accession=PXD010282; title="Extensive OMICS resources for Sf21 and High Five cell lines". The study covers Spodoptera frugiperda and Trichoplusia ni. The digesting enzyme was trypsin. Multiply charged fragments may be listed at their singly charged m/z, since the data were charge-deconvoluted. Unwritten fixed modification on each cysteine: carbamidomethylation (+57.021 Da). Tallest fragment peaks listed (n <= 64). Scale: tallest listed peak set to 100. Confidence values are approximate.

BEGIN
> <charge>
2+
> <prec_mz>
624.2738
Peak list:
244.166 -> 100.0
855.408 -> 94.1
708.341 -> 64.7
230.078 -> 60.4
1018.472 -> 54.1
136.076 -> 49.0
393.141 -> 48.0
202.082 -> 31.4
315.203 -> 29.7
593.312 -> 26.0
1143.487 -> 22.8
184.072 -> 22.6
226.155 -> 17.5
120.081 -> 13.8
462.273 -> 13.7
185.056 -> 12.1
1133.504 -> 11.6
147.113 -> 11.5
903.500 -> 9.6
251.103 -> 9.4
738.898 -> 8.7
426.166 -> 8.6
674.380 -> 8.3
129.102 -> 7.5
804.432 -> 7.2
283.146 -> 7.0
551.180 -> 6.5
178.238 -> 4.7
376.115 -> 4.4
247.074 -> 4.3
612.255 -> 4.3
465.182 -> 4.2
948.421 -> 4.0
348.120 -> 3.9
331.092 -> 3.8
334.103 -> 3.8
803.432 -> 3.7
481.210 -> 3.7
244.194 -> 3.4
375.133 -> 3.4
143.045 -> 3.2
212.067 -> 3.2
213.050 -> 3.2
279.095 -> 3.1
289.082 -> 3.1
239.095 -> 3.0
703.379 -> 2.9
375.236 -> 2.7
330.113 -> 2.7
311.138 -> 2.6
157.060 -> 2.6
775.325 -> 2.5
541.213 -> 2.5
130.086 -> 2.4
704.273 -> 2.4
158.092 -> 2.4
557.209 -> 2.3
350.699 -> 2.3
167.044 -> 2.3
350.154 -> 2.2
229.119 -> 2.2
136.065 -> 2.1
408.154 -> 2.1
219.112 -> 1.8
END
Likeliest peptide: NDYFDMFAPK (prob. 99%)
Mods: none
Elemental formula: C58H78N12O17S
Calculated monoisotopic mass: 1246.5329 Da
Precursor mass error: +0.1 ppm
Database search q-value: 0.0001
Peaks accounted for:
- 147.113: y1 +K
- 244.166: y2 +P
- 315.203: y3 +A
- 462.273: y4 +F
- 593.312: y5 +M
- 708.341: y6 +D
- 855.408: y7 +F
- 1018.472: y8 +Y
- 1133.504: y9 +D
- 230.078: b2 +ND
- 393.141: b3 +Y
- 129.102: y1-H2O
- 130.086: y1-NH3
- 226.155: y2-H2O
- 212.067: b2-H2O
- 213.050: b2-NH3
- 375.133: b3-H2O
- 376.115: b3-NH3
- 202.082: a2
- 219.112: int(FA)
- 247.074: int(DM)
- 283.146: int(YF-CO)
- 311.138: int(YF)
- 350.154: int(MFA)
- 426.166: int(DYF)
- 465.182: int(DMFA)
- 541.213: int(FDMF)
- 557.209: int(YFDM)
- 120.081: Imm-F
- 136.076: Imm-Y